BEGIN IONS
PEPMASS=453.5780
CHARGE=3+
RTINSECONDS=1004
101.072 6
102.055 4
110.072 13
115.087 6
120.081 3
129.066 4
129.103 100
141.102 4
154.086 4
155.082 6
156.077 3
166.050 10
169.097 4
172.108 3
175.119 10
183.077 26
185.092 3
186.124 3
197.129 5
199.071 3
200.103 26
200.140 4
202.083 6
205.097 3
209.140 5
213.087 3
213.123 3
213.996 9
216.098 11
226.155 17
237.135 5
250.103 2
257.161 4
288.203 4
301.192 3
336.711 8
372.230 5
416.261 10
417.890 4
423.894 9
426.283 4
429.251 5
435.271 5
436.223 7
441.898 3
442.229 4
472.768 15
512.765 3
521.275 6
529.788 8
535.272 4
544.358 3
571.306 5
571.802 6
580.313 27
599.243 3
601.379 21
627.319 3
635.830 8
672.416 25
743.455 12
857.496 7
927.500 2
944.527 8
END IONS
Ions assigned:
m/z 175.119: y1 +R
m/z 288.203: y2 +L
m/z 416.261: y3 +Q
m/z 544.358: y4 +K
m/z 601.379: y5 +G
m/z 301.192: y5++
m/z 672.416: y6 +A
m/z 336.711: y6++
m/z 743.455: y7 +A
m/z 372.230: y7++
m/z 857.496: y8 +N
m/z 429.251: y8++
m/z 944.527: y9 +S
m/z 472.768: y9++
m/z 529.788: y10++ +N
m/z 580.313: y11++ +T
m/z 200.103: b2 +AQ
m/z 927.500: y9-NH3
m/z 521.275: y10-NH3++
m/z 571.306: y11-H2O++
m/z 571.802: y11-NH3++
m/z 635.830: y12-NH3++
m/z 183.077: b2-NH3
m/z 599.243: b6-NH3
m/z 172.108: a2
m/z 129.066: int(AG)
m/z 186.124: int(GK)
m/z 202.083: int(NS)
m/z 216.098: int(TN)
m/z 257.161: int(KQ)
m/z 101.072: immonium Q
ID: AQTNSNAAGKQLR (99%)
Molecular formula: C54H95N21O20; Monoisotopic mass: 1357.7062 Da; Error: +4.4 ppm; Protein match: SERPINE1 mRNA-binding protein 1 (SERBP1, Q8NC51); Position in protein: 59-71

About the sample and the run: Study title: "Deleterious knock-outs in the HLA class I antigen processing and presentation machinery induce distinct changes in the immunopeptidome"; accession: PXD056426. Source organism: Homo sapiens. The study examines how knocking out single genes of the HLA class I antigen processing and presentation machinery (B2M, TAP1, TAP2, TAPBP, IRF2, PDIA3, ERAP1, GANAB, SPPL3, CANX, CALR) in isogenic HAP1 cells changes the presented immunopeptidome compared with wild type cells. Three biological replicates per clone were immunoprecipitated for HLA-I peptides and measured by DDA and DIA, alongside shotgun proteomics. Recorded for this sample: strain: HAP1; material: cultured cells; extract: HLA class I immunopeptides (W6/32 immunoprecipitation). No enzymatic digestion preceded the measurement of these peptides. Instrument = Q Exactive HF; fragmentation = HCD.